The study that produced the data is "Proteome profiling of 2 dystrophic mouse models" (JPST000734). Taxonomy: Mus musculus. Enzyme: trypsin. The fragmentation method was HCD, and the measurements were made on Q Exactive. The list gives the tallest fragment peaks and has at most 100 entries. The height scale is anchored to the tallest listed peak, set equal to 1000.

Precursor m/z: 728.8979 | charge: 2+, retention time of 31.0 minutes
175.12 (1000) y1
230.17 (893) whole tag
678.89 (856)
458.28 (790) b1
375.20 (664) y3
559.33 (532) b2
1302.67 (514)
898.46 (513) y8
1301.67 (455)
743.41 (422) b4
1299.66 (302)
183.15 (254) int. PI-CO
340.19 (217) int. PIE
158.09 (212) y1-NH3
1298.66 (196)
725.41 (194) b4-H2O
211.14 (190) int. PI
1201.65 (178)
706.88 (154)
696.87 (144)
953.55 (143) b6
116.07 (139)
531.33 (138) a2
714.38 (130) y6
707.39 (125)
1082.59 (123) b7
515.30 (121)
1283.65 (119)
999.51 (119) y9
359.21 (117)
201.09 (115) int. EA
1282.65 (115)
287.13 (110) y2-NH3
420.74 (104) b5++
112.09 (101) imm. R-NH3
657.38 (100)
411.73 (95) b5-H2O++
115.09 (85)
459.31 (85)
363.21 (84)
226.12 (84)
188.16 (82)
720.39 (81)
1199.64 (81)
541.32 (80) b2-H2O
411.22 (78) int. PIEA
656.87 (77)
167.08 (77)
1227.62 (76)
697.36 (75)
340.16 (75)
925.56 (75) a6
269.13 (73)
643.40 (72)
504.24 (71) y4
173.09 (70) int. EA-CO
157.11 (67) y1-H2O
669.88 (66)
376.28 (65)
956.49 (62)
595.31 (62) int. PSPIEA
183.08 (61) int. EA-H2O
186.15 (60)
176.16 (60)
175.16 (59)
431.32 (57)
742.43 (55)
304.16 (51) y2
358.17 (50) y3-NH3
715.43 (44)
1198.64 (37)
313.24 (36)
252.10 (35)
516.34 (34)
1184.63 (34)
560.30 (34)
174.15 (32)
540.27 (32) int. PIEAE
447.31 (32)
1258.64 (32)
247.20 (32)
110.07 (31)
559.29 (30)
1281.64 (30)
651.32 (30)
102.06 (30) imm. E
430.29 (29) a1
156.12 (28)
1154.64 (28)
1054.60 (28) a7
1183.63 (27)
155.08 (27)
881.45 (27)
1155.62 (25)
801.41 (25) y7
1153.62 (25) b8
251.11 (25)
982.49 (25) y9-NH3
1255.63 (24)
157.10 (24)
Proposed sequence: (+229.16)-K(+100.02)TPSPIEAER
Assignment confidence: 90%
Runners-up: none in contention
Monoisotopic mass: 1455.7772 Da; Mass error: +2.8 ppm; Backbone bonds with an ion: 9 of 9; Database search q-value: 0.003; Taxon: Mus musculus